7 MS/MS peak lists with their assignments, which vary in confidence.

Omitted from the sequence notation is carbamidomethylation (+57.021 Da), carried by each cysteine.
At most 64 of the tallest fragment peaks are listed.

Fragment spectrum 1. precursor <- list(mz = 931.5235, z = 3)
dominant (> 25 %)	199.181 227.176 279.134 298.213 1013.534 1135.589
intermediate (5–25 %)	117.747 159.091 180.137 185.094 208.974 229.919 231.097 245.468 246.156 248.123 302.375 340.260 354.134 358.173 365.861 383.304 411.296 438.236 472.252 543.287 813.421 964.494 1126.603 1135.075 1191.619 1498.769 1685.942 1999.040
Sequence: ILLALGNVAGVSSVEDKITVAQAAPEAR
Certainty: 90%
Calculated mass: 2791.5444 Da
Annotation:
* 199.181 = a2
* 227.176 = b2
* 246.156 = y2
* 298.213 = int(LLA)
* 340.260 = b3
* 358.173 = y3-NH3
* 383.304 = a4
* 411.296 = b4
* 472.252 = y4
* 543.287 = y5
* 813.421 = y8
* 964.494 = y19²⁺
* 1013.534 = y10
* 1126.603 = y11
* 1135.075 = y23²⁺
* 1191.619 = y24²⁺
* 1498.769 = y14
* 1999.040 = y20

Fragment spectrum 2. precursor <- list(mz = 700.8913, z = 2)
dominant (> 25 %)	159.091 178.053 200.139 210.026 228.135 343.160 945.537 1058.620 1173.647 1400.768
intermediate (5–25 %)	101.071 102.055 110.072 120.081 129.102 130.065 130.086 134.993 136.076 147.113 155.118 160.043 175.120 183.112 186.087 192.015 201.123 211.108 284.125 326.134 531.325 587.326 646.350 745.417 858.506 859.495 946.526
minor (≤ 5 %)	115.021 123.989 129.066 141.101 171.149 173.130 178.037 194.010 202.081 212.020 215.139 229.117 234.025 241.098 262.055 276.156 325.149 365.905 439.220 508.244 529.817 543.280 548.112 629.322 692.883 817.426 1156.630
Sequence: NLDLSLVDRVEK
Certainty: 99%
Calculated mass: 1399.7671 Da
Annotation:
* 102.055 = imm(E)
* 129.102 = y1-H2O
* 130.086 = y1-NH3
* 147.113 = y1
* 173.130 = int(LS-CO)
* 183.112 = int(LS-H2O)
* 200.139 = a2
* 201.123 = int(LS)
* 211.108 = b2-NH3
* 228.135 = b2
* 229.117 = int(LD)
* 276.156 = y2
* 325.149 = b3-H2O
* 326.134 = b3-NH3
* 343.160 = b3
* 439.220 = b4-NH3
* 529.817 = y9²⁺
* 531.325 = y4
* 543.280 = b5
* 587.326 = y10²⁺
* 629.322 = y5-NH3
* 646.350 = y5
* 745.417 = y6
* 858.506 = y7
* 945.537 = y8
* 1058.620 = y9
* 1156.630 = y10-NH3
* 1173.647 = y10
* 1400.768 = precursor

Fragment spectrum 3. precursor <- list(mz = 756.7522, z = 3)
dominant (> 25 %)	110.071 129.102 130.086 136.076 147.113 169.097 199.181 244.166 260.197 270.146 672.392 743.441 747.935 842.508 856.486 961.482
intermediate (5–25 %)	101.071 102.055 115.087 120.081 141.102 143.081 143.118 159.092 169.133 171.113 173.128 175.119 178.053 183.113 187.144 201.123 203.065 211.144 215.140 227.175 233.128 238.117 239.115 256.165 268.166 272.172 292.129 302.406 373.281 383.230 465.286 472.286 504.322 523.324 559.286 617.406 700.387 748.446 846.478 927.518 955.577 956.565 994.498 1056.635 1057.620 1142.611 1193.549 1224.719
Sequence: AALPAVYQLAQGGTAVGTGLNAPK
Certainty: 90%
Calculated mass: 2267.2274 Da
Annotation:
* 101.071 = imm(Q)
* 115.087 = a2
* 129.102 = y1-H2O
* 130.086 = y1-NH3
* 136.076 = imm(Y)
* 143.081 = b2
* 147.113 = y1
* 244.166 = y2
* 256.165 = b3
* 268.166 = int(PAV)
* 523.324 = b6
* 559.286 = int(PAVYQ)
* 700.387 = y7
* 856.486 = y9
* 927.518 = b9
* 1142.611 = y13

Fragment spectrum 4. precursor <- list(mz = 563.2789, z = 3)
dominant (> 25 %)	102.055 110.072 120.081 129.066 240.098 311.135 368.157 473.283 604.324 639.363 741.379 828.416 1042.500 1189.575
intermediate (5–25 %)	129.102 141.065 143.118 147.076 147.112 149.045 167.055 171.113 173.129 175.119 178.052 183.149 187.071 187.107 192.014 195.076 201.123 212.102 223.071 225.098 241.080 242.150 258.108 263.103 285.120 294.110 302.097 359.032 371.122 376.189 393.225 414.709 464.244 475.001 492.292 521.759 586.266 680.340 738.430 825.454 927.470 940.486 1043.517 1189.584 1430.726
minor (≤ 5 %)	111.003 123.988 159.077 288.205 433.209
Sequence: EQAGLFDVSHMGQIR
Certainty: 99%
Calculated mass: 1686.8148 Da
Annotation:
* 102.055 = a1
* 110.072 = imm(H)
* 120.081 = imm(F)
* 129.066 = int(AG)
* 143.118 = int(GL-CO)
* 171.113 = int(GL)
* 175.119 = y1
* 187.107 = int(VS)
* 225.098 = int(SH)
* 240.098 = b2-H2O
* 241.080 = b2-NH3
* 242.150 = int(QI)
* 258.108 = b2
* 263.103 = int(FD)
* 288.205 = y2
* 311.135 = b3-H2O
* 368.157 = b4-H2O
* 414.709 = y7²⁺
* 433.209 = int(GLFD)
* 464.244 = y8²⁺
* 473.283 = y4
* 521.759 = y9²⁺
* 604.324 = y5
* 680.340 = y12²⁺
* 741.379 = y6
* 828.416 = y7
* 927.470 = y8
* 1042.500 = y9
* 1189.575 = y10
* 1430.726 = y13

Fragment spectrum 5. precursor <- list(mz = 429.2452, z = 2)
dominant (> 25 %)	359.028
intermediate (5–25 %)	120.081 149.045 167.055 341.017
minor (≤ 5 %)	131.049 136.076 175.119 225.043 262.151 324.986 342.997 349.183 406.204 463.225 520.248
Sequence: VAAAVEAAR
Certainty: 60%
Annotation:
* 175.119 = y1

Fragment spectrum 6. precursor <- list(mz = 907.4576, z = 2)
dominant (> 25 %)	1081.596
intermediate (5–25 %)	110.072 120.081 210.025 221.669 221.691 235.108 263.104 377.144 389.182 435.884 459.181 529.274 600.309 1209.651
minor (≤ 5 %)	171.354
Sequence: DFNLDGAPISAIAPEQR
Certainty: 90%
Calculated mass: 1812.9006 Da
Annotation:
* 120.081 = imm(F)
* 235.108 = a2
* 263.104 = b2
* 377.144 = b3
* 529.274 = y4
* 600.309 = y5
* 1081.596 = y10
* 1209.651 = y12

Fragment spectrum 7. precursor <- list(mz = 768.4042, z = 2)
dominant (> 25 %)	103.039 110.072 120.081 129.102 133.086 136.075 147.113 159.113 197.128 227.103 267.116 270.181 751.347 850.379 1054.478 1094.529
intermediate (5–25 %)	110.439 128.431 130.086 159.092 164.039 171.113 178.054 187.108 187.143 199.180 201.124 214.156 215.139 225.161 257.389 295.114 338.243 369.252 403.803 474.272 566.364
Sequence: GLVVLGFPCNQFGK
Certainty: 85%
Calculated mass: 1534.7966 Da
Species: Homo sapiens
Annotation:
* 120.081 = imm(F)
* 129.102 = y1-H2O
* 130.086 = y1-NH3
* 147.113 = y1
* 171.113 = b2
* 187.108 = y2-NH3
* 270.181 = b3
* 369.252 = b4
* 850.379 = y7
* 1054.478 = y9

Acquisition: Proteolytic enzyme: trypsin. Instrument of acquisition: Orbitrap Fusion. The software merged each recognised isotope cluster into one peak at charge 1.